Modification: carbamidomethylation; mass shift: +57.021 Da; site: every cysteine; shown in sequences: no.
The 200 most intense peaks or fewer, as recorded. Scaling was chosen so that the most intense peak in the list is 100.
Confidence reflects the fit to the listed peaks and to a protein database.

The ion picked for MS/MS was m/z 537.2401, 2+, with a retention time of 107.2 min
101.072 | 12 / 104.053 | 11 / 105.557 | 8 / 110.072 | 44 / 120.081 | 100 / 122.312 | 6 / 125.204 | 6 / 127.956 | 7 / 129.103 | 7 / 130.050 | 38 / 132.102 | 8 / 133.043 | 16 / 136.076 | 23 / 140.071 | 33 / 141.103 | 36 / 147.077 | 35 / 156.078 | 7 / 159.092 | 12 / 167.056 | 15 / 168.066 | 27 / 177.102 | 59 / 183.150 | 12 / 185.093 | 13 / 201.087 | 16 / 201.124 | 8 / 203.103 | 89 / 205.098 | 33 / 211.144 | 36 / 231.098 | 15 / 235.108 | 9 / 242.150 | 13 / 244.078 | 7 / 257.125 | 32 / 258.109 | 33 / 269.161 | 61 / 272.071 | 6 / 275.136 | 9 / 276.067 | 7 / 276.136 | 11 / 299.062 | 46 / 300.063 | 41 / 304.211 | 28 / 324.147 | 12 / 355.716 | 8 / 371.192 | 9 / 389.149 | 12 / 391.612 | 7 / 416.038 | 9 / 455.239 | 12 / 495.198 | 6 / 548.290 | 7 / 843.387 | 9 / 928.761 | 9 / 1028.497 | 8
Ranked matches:
#1 TECDLWHL	0.45
#2 none of these	0.55
Precursor neutral mass: 1072.466 Da
Peaks accounted for:
- imm(H), 110.072
- y1, 132.102
- imm(C(cam)), 133.043
- imm(W), 159.092
- a2, 203.103
- b2, 231.098
- y2, 269.161
- int CDL, 389.149
- y3, 455.239
- y6, 843.387

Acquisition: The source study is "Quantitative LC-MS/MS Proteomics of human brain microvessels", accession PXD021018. Taxonomy: Homo sapiens. Label-free quantitative proteomics of microvessels isolated from human brain samples to measure drug-metabolizing enzymes, transporters and other proteins for use in physiologically based pharmacokinetic models. The samples are individual donor brains. Sample details: material: brain microvessels; extract: tryptic peptides (FASP). The proteins were cleaved with trypsin. Instrument: Q Exactive HF (fragmentation by HCD).